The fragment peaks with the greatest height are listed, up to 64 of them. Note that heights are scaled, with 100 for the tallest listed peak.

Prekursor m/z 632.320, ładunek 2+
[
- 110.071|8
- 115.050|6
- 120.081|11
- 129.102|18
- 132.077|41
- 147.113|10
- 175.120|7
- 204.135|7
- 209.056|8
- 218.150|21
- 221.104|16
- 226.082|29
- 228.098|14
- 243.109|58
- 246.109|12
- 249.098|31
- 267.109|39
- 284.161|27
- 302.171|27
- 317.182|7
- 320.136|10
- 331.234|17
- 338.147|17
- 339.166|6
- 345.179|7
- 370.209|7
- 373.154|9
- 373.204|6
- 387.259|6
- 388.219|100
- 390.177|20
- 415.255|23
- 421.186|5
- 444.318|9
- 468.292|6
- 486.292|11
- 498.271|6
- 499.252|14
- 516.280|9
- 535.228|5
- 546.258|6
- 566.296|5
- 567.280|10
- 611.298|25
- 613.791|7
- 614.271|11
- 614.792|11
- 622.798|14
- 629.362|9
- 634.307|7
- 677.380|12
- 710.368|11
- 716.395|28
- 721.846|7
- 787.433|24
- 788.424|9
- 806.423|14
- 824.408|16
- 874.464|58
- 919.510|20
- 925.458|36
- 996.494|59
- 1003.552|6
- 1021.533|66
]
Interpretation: NQFSASLQPSGK (confident)
Elemental formula: C54H86N16O19
Theoretical neutral mass: 1262.6255 Da
Share of listed intensity explained: 44%
Backbone bonds with an ion: 9 of 11
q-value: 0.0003
From protein: RagB/SusD domain-containing protein (Celly_0666, F0RB99)
Taxon: Cellulophaga lytica
Stretches of unproven order: N1-Q2, P9-S10
Fragment matches:
388.219: y4
1021.533: y10
874.464: y9
243.109: b2
226.082: b2-NH3
716.395: y7
787.433: y8
390.177: b3
129.102: y1-H2O
228.098: int SAS-H2O
499.252: y5-NH3
246.109: int SAS
120.081: immonium F
147.113: y1
516.280: y5
373.154: b3-NH3
629.362: y6
204.135: y2
370.209: y4-H2O
498.271: y5-H2O
566.296: y11-H2O²⁺

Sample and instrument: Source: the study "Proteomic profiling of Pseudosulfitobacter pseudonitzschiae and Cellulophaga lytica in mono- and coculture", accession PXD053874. The study's record names Cellulophaga lytica and Pseudosulfitobacter pseudonitzschiae. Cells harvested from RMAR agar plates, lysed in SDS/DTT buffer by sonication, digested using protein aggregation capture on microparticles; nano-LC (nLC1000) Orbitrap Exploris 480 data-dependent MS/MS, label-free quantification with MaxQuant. Sample details: material: cells from agar colonies; medium: RMAR agar (1.2% agar). Protein digestion was performed with trypsin. The instrument was Orbitrap Exploris 480, and the fragmentation method was HCD.